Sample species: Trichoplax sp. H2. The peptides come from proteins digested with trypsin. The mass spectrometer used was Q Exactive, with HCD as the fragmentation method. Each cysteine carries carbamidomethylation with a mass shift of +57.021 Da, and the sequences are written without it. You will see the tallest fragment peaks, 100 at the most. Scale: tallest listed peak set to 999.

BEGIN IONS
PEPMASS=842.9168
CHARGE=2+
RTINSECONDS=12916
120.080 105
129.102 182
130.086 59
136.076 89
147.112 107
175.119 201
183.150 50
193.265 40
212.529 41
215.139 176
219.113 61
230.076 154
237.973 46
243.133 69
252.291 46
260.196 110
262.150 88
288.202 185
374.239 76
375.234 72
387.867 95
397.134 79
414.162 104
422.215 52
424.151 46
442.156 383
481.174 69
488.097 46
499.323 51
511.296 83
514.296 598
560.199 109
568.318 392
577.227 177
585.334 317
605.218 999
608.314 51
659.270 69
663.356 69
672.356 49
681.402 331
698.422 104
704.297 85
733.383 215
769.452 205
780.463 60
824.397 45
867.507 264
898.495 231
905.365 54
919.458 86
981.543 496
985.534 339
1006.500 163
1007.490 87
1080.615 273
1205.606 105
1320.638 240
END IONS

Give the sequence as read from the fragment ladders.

Precursor (2+) at m/z 842.9168: neutral mass 1683.819 Da.

Take water plus a proton (19.018) as the start and read the y series from the C-terminus:
y1 147.112: +128.094 = K
y2 260.196: +113.084 = L/I
y3 374.239: +114.043 = N
y4 511.296: +137.057 = H
y5 568.318: +57.022 = G
y6 681.402: +113.084 = L/I
y7 780.463: +99.061 = V
y8 867.507: +87.044 = S
y9 981.543: +114.036 = N
y10 1080.615: +99.072 = V
From the last y ion up to MH+: 604.21 = a gap of unknown composition

b series (read from the N-terminus; start 1.007, a proton):
b? 442.156: +441.149 = a gap of unknown composition
b? 605.218: +163.062 = Y
b? 905.365: +300.147 = a gap of unknown composition

Together the steps give [441.149]YVNSVLGHNLK, with each open stretch written as its mass. Any L could be I.

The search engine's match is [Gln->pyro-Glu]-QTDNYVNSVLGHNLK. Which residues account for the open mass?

Gap 441.149 -> [Gln->pyro-Glu]-QTDN (441.150)
Calculated mass 1683.822 Da; observed 1683.819 Da.

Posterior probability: 0.99
Peak labels: y1-H2O = 129.102 | y1-NH3 = 130.086 | Imm-Y = 136.076 | y1 = 147.112 | internal-DN = 230.076 | y2 = 260.196 | y3 = 374.239 | a4 = 414.162 | internal-LGHN = 422.215 | b4-H2O = 424.151 | b4 = 442.156 | y4 = 511.296 | y5 = 568.318 | a5 = 577.227 | b5 = 605.218 | y6 = 681.402 | y7 = 780.463 | y8 = 867.507 | b8 = 905.365 | y9 = 981.543 | y10 = 1080.615